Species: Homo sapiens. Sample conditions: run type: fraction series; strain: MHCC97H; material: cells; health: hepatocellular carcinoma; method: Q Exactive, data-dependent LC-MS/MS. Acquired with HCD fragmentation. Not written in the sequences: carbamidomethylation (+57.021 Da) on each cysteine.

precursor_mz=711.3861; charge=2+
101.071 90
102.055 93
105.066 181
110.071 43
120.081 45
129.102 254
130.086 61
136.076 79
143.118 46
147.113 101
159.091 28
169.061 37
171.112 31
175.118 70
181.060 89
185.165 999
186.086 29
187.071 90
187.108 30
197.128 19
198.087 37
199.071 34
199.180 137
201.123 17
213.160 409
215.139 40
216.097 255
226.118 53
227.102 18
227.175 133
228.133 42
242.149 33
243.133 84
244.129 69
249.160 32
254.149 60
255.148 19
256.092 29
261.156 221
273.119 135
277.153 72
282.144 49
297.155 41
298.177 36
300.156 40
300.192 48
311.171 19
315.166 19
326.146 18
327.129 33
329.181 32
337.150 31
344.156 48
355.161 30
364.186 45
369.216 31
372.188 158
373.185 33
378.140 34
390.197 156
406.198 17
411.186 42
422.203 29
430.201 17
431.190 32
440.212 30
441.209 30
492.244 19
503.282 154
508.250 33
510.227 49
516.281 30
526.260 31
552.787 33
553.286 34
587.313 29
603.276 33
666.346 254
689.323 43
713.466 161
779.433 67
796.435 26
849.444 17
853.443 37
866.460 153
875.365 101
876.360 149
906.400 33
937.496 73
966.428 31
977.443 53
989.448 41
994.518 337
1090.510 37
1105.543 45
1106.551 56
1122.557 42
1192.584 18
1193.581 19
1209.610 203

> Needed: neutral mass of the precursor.
1420.758 Da, from (m/z − 1.00728) × 2.

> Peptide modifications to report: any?
None to report.

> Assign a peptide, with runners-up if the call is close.
LVSQGASIYIENK (0.99)

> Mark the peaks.
147.113 -> y(1)+ | 261.156 -> y(2)+ | 390.197 -> y(3)+ | 503.282 -> y(4)+ | 666.346 -> y(5)+ | 779.433 -> y(6)+ | 866.460 -> y(7)+ | 937.496 -> y(8)+ | 994.518 -> y(9)+ | 1209.610 -> y(11)+ | 213.160 -> b(2)+ | 300.192 -> b(3)+ | 129.102 -> y(1)-H2O+ | 130.086 -> y(1)-NH3+ | 244.129 -> y(2)-NH3+ | 372.188 -> y(3)-H2O+ | 1105.543 -> y(10)-NH3+ | 552.787 -> y(10)-H2O++ | 1192.584 -> y(11)-NH3+ | 185.165 -> a(2)+ | 186.086 -> QG internal | 187.108 -> VS internal | 198.087 -> SQ-H2O internal | 201.123 -> SI internal | 215.139 -> IE-CO internal | 216.097 -> SQ internal | 243.133 -> IE internal | 249.160 -> IY-CO internal | 273.119 -> SQG internal | 277.153 -> IY internal | 297.155 -> VSQ-H2O internal | 315.166 -> VSQ internal | 329.181 -> GASI internal | 344.156 -> SQGA internal | 364.186 -> SIY internal | 406.198 -> YIE internal | 101.071 -> immonium Q | 102.055 -> immonium E | 136.076 -> immonium Y | 553.286 -> y(10)-H2O++ iso1 | 1106.551 -> y(10)-NH3+ iso1 | 1193.581 -> y(11)-NH3+ iso1

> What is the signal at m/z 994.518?
The peak at m/z 994.518 is y(9)+: the last 9 residues (GASIYIENK), charge 1+.